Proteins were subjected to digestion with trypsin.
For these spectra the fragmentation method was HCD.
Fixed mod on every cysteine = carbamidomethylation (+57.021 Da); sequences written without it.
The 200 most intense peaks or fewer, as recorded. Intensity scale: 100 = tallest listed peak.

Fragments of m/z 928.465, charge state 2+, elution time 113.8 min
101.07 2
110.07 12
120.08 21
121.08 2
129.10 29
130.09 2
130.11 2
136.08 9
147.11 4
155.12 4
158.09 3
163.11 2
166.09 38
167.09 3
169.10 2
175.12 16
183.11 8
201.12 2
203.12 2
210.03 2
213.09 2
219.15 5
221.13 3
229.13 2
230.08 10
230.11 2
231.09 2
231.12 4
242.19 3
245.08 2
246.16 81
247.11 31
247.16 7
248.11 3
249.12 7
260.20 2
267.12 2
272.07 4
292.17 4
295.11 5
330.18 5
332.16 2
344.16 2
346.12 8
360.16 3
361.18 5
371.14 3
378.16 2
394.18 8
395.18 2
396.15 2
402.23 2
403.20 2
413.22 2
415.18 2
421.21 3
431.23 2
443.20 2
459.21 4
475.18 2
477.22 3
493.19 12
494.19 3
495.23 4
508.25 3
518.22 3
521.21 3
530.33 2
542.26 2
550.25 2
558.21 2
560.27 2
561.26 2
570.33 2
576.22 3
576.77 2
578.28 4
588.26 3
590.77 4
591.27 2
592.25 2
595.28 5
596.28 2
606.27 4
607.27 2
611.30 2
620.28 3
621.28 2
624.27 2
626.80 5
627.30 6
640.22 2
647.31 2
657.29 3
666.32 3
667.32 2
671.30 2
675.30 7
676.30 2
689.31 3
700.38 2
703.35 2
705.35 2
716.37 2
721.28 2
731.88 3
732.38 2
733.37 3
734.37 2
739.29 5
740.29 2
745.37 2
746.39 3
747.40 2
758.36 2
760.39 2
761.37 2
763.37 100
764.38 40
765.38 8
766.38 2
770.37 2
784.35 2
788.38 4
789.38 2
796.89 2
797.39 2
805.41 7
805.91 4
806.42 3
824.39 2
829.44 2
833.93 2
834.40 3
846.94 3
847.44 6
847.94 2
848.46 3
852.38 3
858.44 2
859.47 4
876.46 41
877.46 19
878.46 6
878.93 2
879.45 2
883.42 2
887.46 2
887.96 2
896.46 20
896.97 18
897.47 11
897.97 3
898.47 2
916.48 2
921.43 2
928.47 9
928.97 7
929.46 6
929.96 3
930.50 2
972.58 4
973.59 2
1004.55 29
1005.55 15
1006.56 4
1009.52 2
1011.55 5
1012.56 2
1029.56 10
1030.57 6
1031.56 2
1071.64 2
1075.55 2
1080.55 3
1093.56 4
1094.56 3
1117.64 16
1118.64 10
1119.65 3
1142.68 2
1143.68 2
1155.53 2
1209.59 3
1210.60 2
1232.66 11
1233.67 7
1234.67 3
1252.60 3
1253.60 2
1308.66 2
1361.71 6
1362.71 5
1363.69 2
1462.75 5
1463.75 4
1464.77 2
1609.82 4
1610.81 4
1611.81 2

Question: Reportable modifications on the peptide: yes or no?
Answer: Yes, the peptide is modified: oxidation on M2.

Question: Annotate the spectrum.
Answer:
ion	m/z
y1 +R	175.12
y2 +A	246.16
y3 +D	361.18
y4 +F	508.25
y5 +S	595.28
y6 +A	666.32
y7 +P	763.37
y8 +L	876.46
y9 +K	1004.55
y10 +L	1117.64
y11 +D	1232.66
y12 +E	1361.71
y13 +T	1462.75
y13++	731.88
y14 +F	1609.82
y14++	805.41
y15++ +M(ox)	878.93
b2 +VM(ox)	247.11
b3 +F	394.18
b4 +T	495.23
b5 +E	624.27
b7 +DL	852.38
b9 +KL	1093.56
y1-NH3	158.09
y2-NH3	229.13
y3-NH3	344.16
y7-H2O	745.37
y8-H2O	858.44
b2-CH4SO	183.11
b3-CH4SO	330.18
b4-CH4SO	431.23
b4-H2O	477.22
b5-CH4SO	560.27
b6-CH4SO	675.30
b7-CH4SO	788.38
b8-CH4SO	916.48
b9-CH4SO	1029.56
b9-H2O	1075.55
b14-H2O++	796.89
a7	824.39
precursor-CH4SO++	896.46
precursor++	928.47
int(PA)	169.10
int(FT-CO)	221.13
int(LK)	242.19
int(ED)	245.08
int(FT)	249.12
int(M(ox)F-CO)	267.12
int(M(ox)F)	295.11
int(TED)	346.12
int(PASF)	403.20
int(TEDL)	459.21
int(FTED)	493.19
int(PASFD)	518.22
imm(F)	120.08
imm(F) 13C	121.08
b2 13C	248.11
b3 13C	395.18
int(FTED) 13C	494.19
y5 13C	596.28
b6-CH4SO 13C	676.30
y13++ 13C	732.38
y7 13C	764.38
y7 13C2	765.38
y7 13C3	766.38
b7-CH4SO 13C	789.38
b14-H2O++ 13C	797.39
y14++ 13C	805.91
y14++ 13C2	806.42
y8 13C	877.46
y8 13C2	878.46
precursor-CH4SO++ 13C	896.97
precursor-CH4SO++ 13C2	897.47
precursor-CH4SO++ 13C3	897.97
precursor++ 13C	928.97
y9 13C	1005.55
y9 13C2	1006.56
b9-CH4SO 13C	1030.57
b9-CH4SO 13C2	1031.56
b9 13C	1094.56
y10 13C	1118.64
y10 13C2	1119.65
y11 13C	1233.67
y11 13C2	1234.67
y12 13C	1362.71
y13 13C	1463.75
y14 13C	1610.81
y14 13C2	1611.81

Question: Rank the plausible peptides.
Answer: {"VM(ox)FTEDLKLPASFDAR": "99%"}

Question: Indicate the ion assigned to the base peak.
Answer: m/z 763.37, ion y7, the last 7 residues (PASFDAR), charge 1+.

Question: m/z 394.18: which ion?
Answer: The peak at m/z 394.18 is the ion b3, which here means the first 3 residues (VMF), charge 1+.

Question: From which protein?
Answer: Cathepsin B (CTSB, P07858), residues 72 to 87.

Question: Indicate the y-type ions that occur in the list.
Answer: y1, y2, y3, y4, y5, y6, y7, y8, y9, y10, y11, y12, y13, y14 and y15.